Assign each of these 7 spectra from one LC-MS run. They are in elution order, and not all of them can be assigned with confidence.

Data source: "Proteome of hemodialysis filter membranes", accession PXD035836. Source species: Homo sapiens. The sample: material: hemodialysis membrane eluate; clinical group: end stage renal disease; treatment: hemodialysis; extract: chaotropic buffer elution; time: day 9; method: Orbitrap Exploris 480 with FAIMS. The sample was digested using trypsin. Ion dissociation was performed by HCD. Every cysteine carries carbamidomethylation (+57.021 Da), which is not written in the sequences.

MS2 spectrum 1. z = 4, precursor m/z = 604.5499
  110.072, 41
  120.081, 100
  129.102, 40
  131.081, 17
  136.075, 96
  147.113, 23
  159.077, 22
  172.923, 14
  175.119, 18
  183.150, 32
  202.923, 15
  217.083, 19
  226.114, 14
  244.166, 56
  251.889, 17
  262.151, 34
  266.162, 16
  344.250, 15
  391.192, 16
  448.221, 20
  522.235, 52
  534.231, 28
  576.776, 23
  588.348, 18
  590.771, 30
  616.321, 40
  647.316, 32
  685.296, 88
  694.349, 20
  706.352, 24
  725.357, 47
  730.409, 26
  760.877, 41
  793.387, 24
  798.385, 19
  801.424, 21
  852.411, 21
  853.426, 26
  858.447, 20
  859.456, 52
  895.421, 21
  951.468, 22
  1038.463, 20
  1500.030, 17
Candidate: TDVNGDGRHDLLVGAPLYMESR - very high
Matched intensity: 43%
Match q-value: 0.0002
Protein's organism: Homo sapiens
Peptide ends: one end was not made by the enzyme
Residues the ladder does not order: T1-D2, V3-D10, V13-G14
Peaks accounted for:
110.072 → H immonium
136.075 → Y immonium
175.119 → y1
217.083 → b2
262.151 → y2
391.192 → y3
448.221 → y7^2
522.235 → y4
534.231 → b10^2
590.771 → b11^2
647.316 → b12^2
685.296 → y5
725.357 → b14^2
760.877 → b15^2
798.385 → y6

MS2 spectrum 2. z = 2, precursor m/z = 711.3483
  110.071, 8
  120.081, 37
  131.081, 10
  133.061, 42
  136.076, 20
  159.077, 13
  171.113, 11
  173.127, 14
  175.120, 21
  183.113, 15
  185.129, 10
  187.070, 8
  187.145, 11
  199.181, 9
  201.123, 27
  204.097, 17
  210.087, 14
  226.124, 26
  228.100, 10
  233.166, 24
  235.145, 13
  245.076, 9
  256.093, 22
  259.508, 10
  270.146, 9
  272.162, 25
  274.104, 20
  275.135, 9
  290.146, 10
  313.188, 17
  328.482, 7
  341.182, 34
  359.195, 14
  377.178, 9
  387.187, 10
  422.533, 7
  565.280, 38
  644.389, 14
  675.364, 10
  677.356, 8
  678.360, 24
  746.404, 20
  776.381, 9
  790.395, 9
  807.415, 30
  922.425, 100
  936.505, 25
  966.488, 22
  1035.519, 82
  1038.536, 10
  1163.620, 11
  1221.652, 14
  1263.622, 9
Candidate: ASS[Formyl]IIDELFQDR - high
Matched intensity: 45%
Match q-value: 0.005
Protein's organism: Homo sapiens
Residues the ladder does not order: A1-S2, F9-Q10
Peaks accounted for:
120.081 → F immonium
131.081 → a2
159.077 → b2
175.120 → y1
245.076 → int. DE
256.093 → b3-H2O
274.104 → b3
290.146 → y2
359.195 → a4
387.187 → b4
565.280 → y4
678.360 → y5
807.415 → y6
922.425 → y7
1035.519 → y8
1263.622 → y10

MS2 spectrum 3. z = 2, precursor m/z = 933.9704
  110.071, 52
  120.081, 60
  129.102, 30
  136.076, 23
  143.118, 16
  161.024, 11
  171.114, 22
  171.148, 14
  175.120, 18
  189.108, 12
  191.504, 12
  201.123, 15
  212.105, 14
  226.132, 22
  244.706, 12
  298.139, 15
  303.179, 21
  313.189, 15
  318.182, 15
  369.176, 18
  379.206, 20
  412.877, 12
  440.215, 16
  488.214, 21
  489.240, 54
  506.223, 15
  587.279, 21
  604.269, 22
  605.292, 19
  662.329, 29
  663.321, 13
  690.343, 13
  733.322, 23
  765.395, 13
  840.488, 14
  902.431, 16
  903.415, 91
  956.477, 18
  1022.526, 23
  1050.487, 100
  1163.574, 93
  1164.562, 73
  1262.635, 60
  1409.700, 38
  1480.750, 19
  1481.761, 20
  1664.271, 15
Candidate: VEGTAFVIFGIQ[Deamidated]DGEQR - very high
Matched intensity: 59%
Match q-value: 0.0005
Protein's organism: Homo sapiens
Residues the ladder does not order: V1-T4, G10-I11, G14-E15
Peaks accounted for:
120.081 → F immonium
143.118 → int. GI-CO
171.114 → int. GI
175.120 → y1
201.123 → a2
303.179 → y2
318.182 → int. AFV
369.176 → b4-H2O
440.215 → b5-H2O
489.240 → y4
587.279 → b6-H2O
604.269 → y5
605.292 → b6
733.322 → y6
903.415 → y8
1050.487 → y9
1163.574 → y10
1262.635 → y11
1409.700 → y12
1480.750 → y13
1481.761 → y13 isotope

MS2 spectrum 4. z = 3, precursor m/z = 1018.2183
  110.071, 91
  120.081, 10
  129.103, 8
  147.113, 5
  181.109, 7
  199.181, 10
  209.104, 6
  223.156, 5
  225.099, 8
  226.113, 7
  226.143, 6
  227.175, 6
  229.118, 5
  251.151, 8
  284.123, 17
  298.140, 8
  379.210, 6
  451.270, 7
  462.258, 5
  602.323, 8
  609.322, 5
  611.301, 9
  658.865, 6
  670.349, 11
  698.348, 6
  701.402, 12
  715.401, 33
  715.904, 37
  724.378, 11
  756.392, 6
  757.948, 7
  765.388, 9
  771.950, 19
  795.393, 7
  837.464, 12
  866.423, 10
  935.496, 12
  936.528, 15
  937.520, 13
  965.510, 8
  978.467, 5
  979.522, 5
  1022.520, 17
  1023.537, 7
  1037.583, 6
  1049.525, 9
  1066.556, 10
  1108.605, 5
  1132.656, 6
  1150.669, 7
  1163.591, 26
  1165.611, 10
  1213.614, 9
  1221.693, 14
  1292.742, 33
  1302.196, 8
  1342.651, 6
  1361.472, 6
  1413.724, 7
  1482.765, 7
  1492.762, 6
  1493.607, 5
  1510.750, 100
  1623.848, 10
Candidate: LLSHCLLVTLAAHLPAEFT[Formyl]PAVHASLDK - moderate; alternatively LLSHCLLVTLAAHLPAEFTPAVHAS[Formyl]LDK - very low
The site of the modification is ambiguous.
Protein's organism: Homo sapiens
Peaks accounted for for the first candidate:
110.071 → H immonium
120.081 → F immonium
129.103 → y1-H2O
147.113 → y1
181.109 → int. AH-CO
199.181 → a2
209.104 → int. AH
223.156 → int. HL-CO
225.099 → int. SH
227.175 → b2
229.118 → int. LD
251.151 → int. HL
298.140 → int. PAE
379.210 → int. AVHA
451.270 → b4
462.258 → y4
611.301 → b5
670.349 → y6
698.348 → y13-H2O^2
715.401 → b13^2
715.904 → b13^2 isotope
724.378 → b6
771.950 → b14^2
837.464 → b7
936.528 → b8
937.520 → y9
1037.583 → b9
1049.525 → y10-NH3
1066.556 → y10
1108.605 → y21^2
1132.656 → b10-H2O
1150.669 → b10
1213.614 → y11
1221.693 → b11
1292.742 → b12
1342.651 → y12
1413.724 → y13
1492.762 → y14-H2O
1510.750 → y14
1623.848 → y15

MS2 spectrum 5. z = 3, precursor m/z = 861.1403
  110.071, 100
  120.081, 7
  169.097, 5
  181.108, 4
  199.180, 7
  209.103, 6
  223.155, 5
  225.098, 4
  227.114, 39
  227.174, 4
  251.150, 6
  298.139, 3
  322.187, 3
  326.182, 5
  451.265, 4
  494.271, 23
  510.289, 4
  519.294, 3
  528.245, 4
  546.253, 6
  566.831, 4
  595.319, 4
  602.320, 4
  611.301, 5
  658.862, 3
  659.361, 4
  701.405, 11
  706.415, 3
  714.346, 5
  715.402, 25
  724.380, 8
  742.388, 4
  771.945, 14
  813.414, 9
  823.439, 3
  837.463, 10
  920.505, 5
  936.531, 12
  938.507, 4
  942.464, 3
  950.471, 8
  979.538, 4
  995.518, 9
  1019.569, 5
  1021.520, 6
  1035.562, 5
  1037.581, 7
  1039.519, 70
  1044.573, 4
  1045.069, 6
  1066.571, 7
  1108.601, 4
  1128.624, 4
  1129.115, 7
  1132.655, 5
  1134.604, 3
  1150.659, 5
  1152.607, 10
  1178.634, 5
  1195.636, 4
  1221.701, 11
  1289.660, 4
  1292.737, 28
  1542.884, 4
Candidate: LLSHCLLVTLAAHLPAEFTPAVHA - very high
Matched intensity: 82%
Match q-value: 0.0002
Protein's organism: Homo sapiens
Peptide ends: one end was not made by the enzyme
Residues the ladder does not order: A16-E17, P20-A21, H23-A24
Peaks accounted for:
110.071 → H immonium
120.081 → F immonium
169.097 → int. PA
199.180 → a2
209.103 → y2-H2O
223.155 → int. HL-CO
225.098 → int. SH
227.114 → y2
227.174 → b2
251.150 → int. HL
298.139 → int. PAE
322.187 → int. AHL
326.182 → y3
451.265 → b4
494.271 → y5
510.289 → b9-H2O^2
519.294 → b9^2
546.253 → int. PAEFT
566.831 → b10-H2O^2
595.319 → y6
611.301 → b5
715.402 → b13^2
724.380 → b6
742.388 → y7
771.945 → b14^2
823.439 → y16^2
837.463 → b7
920.505 → b17^2
936.531 → b8
942.464 → y9
1019.569 → b9-H2O
1035.562 → b19-H2O^2
1037.581 → b9
1039.519 → y10
1044.573 → b19^2
1045.069 → b19^2 isotope
1132.655 → b10-H2O
1134.604 → y21^2
1150.659 → b10
1152.607 → y11
1221.701 → b11
1289.660 → y12
1292.737 → b12
1542.884 → b14

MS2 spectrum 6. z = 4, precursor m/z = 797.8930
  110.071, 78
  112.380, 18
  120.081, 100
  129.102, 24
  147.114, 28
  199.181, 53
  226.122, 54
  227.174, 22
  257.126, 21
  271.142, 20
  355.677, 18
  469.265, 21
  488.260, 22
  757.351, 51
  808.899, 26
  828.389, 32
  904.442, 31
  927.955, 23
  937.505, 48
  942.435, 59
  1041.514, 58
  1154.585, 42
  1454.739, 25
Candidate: RQN[Deamidated]DLEANVQFQQYLADLHEAETWIR - low; alternatively RQ[Deamidated]NDLEANVQFQQYLADLHEAETWIR - very low
The site of the modification is ambiguous.
Protein's organism: Homo sapiens
Peaks accounted for for the first candidate:
110.071 → H immonium
120.081 → F immonium
257.126 → int. QQ
757.351 → b6
808.899 → y13^2
828.389 → b7
904.442 → y7
927.955 → y15-H2O^2
942.435 → b8
1041.514 → b9
1154.585 → y9

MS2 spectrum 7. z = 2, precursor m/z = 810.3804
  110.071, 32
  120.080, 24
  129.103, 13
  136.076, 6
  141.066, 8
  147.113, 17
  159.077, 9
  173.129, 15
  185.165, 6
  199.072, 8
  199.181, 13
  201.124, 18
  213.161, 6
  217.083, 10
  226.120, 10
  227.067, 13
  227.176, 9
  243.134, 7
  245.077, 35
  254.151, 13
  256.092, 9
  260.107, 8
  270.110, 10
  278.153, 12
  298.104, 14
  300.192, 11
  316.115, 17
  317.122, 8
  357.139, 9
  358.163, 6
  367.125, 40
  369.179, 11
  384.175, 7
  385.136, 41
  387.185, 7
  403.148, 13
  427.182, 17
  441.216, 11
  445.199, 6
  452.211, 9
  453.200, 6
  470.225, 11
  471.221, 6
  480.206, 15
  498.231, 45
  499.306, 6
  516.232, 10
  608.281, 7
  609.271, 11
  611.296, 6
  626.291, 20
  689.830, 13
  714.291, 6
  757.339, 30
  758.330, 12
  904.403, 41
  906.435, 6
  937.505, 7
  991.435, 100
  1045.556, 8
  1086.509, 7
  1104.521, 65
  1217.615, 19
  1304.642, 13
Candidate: EDASLLSFMQGYMK - very high
Matched intensity: 67%
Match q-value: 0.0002
Protein's organism: Homo sapiens
Peptide ends: one end was not made by the enzyme
Residues the ladder does not order: E1-D2
Peaks accounted for:
120.080 → F immonium
129.103 → y1-H2O
136.076 → Y immonium
141.066 → int. AS-H2O
147.113 → y1
159.077 → int. AS
173.129 → int. SL-CO
199.181 → int. LL-CO
201.124 → int. SL
217.083 → a2
227.067 → b2-H2O
227.176 → int. LL
245.077 → b2
260.107 → int. MQ
278.153 → y2
298.104 → b3-H2O
316.115 → b3
385.136 → b4-H2O
387.185 → int. DASL
403.148 → b4
441.216 → y3
498.231 → y4
516.232 → b5
609.271 → y5-NH3
611.296 → b6-H2O
626.291 → y5
757.339 → y6
904.403 → y7
991.435 → y8
1086.509 → y9-H2O
1104.521 → y9
1217.615 → y10
1304.642 → y11